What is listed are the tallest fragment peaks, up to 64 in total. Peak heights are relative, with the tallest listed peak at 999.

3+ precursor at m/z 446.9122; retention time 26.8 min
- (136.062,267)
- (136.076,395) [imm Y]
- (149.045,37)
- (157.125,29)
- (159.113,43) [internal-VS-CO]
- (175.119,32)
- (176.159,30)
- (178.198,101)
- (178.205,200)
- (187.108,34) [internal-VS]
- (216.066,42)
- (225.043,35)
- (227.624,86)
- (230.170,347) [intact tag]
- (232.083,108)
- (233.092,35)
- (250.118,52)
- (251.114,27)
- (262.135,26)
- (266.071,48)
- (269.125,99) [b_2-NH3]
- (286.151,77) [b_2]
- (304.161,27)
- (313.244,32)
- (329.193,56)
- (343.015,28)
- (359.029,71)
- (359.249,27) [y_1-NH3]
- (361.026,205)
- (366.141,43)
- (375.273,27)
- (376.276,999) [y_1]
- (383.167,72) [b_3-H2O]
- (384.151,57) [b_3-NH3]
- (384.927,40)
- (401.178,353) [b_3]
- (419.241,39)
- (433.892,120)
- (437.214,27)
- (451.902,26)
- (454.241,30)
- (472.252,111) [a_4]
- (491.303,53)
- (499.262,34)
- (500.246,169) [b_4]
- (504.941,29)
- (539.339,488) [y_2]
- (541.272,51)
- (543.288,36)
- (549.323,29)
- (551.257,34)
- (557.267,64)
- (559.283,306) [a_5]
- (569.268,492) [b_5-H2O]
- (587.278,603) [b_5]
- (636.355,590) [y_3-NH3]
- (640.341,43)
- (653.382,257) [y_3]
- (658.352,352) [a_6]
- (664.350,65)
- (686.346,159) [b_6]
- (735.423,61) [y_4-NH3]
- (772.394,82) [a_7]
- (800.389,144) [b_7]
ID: ERDVSVNYK[TMT6plex]
Certainty: 99%
PTMs: a TMT 6/10/11-plex tag on K9
Elemental formula: C55[13C]4H96N15[15N]O19
Calculated mass: 1337.7142 Da
Source protein: Sulfide:quinone oxidoreductase, mitochondrial (Sqor, Q9R112)
Protein's organism: Mus musculus
Residues whose order the peaks leave open: E1-R2

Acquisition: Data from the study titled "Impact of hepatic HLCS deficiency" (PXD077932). The sample was sourced from Mus musculus. Sample details: run type: fraction series; material: liver; genotype: Hlcs floxed; time: 24 h fasted; tmt mix: eGFP-injected control and iCre-injected Hlcs liver knockout; fraction: 6. The peptides result from digestion with trypsin. The instrument was Orbitrap Fusion Lumos, and the fragmentation method was HCD.